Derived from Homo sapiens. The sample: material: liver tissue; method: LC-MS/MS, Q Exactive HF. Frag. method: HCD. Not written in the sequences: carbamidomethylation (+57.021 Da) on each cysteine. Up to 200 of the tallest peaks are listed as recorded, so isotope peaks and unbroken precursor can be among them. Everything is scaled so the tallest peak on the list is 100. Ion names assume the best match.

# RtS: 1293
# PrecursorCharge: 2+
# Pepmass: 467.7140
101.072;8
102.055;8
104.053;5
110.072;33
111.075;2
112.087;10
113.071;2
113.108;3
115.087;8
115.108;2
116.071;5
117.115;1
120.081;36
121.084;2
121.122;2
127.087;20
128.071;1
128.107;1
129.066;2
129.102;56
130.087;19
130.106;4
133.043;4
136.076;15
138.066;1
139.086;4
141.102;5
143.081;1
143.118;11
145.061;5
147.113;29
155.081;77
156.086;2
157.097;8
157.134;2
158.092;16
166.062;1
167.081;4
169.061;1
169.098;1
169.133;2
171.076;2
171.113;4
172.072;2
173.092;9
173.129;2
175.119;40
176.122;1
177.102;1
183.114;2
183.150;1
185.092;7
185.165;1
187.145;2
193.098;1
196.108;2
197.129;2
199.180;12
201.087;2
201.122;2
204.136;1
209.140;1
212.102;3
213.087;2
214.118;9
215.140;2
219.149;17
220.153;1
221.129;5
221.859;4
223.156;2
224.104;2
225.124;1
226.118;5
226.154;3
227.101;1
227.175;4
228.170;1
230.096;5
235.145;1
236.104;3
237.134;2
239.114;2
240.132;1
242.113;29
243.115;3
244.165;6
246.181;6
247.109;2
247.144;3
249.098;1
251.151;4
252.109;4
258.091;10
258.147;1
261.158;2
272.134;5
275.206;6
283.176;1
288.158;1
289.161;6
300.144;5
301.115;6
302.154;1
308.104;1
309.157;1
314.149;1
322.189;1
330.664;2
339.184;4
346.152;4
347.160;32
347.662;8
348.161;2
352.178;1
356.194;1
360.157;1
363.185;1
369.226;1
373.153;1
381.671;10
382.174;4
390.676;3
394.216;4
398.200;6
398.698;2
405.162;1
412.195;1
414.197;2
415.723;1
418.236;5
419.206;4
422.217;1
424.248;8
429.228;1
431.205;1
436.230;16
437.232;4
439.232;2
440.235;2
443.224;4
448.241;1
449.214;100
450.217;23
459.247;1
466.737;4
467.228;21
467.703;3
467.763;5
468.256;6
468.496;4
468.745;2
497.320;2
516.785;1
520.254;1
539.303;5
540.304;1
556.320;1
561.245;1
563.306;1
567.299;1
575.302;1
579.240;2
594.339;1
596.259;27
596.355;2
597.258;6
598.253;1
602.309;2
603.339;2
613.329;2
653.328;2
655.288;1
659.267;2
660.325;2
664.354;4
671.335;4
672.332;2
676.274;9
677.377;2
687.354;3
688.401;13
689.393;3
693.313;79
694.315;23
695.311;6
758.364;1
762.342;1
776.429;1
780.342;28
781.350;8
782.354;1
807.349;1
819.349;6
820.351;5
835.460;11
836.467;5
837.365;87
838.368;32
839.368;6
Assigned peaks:
175.119	y1 +R
289.161	y2 +N
436.230	y3 +F
596.259	y4 +C
693.313	y5 +P
347.160	y5++
780.342	y6 +S
390.676	y6++
837.365	y7 +G
155.081	b2 +PG
242.113	b3 +S
158.092	y1-NH3
272.134	y2-NH3
419.206	y3-NH3
579.240	y4-NH3
381.671	y6-H2O++
819.349	y7-H2O
224.104	b3-H2O
127.087	a2
214.118	a3
145.061	int(GS)
157.097	int(SP-CO)
167.081	int(SP-H2O)
185.092	int(SP)
230.096	int(PC-CO)
258.091	int(PC)
308.104	int(CF)
405.162	int(PCF)
112.087	imm. R-NH3
120.081	imm. F
133.043	imm. C(cam)
121.084	imm. F isotope
156.086	b2 isotope
176.122	y1 isotope
243.115	b3 isotope
347.662	y5++ isotope
348.161	y5++ 2nd isotope
382.174	y6-H2O++ isotope
437.232	y3 isotope
597.258	y4 isotope
694.315	y5 isotope
781.350	y6 isotope
782.354	y6 2nd isotope
820.351	y7-H2O isotope
838.368	y7 isotope
839.368	y7 2nd isotope
Peptide: PGSPCFNR - almost certain, 99%
Mods: only the fixed ones
Chemical formula: C39H59N13O12S
Precursor error: +0.8 ppm
Share of listed intensity explained: 49%
Bonds covered: 7 of 7
Protein: E3 ubiquitin-protein ligase RNF14 (RNF14, Q9UBS8)
Protein's organism: Homo sapiens
Precursor neutral mass: 933.413 Da